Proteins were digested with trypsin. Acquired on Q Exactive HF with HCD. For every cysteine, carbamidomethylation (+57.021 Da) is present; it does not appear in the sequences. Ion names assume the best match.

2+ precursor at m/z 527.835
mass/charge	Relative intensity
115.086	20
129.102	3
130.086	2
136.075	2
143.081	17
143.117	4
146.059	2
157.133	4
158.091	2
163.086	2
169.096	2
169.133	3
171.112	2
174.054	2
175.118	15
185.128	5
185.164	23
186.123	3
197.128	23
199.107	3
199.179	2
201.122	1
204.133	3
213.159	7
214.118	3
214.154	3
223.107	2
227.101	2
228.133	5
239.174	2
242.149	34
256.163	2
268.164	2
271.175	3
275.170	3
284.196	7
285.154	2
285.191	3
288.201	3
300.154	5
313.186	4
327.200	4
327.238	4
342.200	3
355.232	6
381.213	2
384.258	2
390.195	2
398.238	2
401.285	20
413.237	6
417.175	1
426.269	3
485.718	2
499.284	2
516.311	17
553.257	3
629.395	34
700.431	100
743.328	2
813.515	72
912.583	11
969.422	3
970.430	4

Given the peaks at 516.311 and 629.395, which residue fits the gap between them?
They sit 113.084 apart, and that matches leucine or isoleucine (L/I) (residue mass 113.084).

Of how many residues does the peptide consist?
It contains 10 residues.

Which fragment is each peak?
[(175.118, "y1"), (288.201, "y2"), (401.285, "y3"), (516.311, "y4"), (629.395, "y5"), (700.431, "y6"), (813.515, "y7"), (912.583, "y8"), (143.081, "b2"), (242.149, "b3"), (355.232, "b4"), (426.269, "b5"), (158.091, "y1-NH3"), (271.175, "y2-NH3"), (384.258, "y3-NH3"), (499.284, "y4-NH3"), (115.086, "a2"), (214.154, "a3"), (327.238, "a4"), (143.117, "internal AV-CO"), (157.133, "internal IA-CO"), (171.112, "internal AV"), (185.128, "internal IA"), (185.164, "internal VI-CO"), (213.159, "internal VI"), (284.196, "internal AVI"), (300.154, "internal AID"), (342.200, "internal IDL"), (413.237, "internal IAID")]

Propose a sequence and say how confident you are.
AAVIAIDLLR
Match confidence: secure, 99%
Other possibilities: -

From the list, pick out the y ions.
y1, y2, y3, y4, y5, y6, y7 and y8.

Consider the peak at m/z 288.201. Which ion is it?
m/z: 288.201 | Ion: y2 | Description: the last 2 residues (LR), charge 1+

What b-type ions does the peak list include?
b2, b3, b4 and b5.